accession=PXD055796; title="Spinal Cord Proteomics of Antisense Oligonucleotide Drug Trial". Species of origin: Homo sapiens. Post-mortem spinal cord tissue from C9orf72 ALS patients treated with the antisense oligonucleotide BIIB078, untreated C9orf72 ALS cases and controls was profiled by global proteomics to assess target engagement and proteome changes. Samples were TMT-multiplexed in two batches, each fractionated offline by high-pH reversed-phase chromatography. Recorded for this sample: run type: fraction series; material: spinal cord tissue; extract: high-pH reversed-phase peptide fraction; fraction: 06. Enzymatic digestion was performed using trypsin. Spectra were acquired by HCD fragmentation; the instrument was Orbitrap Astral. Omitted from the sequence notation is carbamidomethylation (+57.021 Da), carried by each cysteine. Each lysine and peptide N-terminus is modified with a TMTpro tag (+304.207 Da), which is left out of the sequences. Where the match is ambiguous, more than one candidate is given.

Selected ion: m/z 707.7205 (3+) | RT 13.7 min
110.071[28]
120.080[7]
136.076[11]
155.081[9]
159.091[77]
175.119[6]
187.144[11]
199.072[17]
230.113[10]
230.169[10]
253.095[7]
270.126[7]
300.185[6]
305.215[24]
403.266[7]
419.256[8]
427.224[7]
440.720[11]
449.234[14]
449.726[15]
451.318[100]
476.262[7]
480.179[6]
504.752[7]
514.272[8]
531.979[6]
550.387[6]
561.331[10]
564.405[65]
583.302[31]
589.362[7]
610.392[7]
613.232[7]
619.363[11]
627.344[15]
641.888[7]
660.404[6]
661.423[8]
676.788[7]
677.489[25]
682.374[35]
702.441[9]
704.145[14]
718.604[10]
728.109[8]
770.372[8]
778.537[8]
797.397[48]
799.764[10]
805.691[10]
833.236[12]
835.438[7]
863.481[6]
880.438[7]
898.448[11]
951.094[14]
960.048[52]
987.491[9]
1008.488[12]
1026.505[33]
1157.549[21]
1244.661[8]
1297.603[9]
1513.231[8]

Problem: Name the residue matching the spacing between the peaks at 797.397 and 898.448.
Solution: It works out to 101.051, which fits threonine (T) (residue mass 101.048).

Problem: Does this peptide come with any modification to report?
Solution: No, there is none to report.

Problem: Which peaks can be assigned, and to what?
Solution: {"y1 +K": 451.318, "y2 +L": 564.405, "y3 +I": 677.489, "y4 +T": 778.537, "b2 +YD": 583.302, "b3 +V": 682.374, "b4 +D": 797.397, "b5 +T": 898.448, "b6 +Q": 1026.505, "b7 +M": 1157.549, "b5-H2O": 880.438, "b6-H2O": 1008.488, "internal-TQ": 230.113, "Y immonium": 136.076, "W immonium": 159.091, "cleaved tag": 305.215}

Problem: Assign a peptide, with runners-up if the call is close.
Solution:
1. YDVDTQMWTILK (99%)

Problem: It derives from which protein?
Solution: Attractin (ATRN, O75882), residues 537 to 548.

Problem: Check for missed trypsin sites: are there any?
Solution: No, none.

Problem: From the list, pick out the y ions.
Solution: y1, y2, y3 and y4.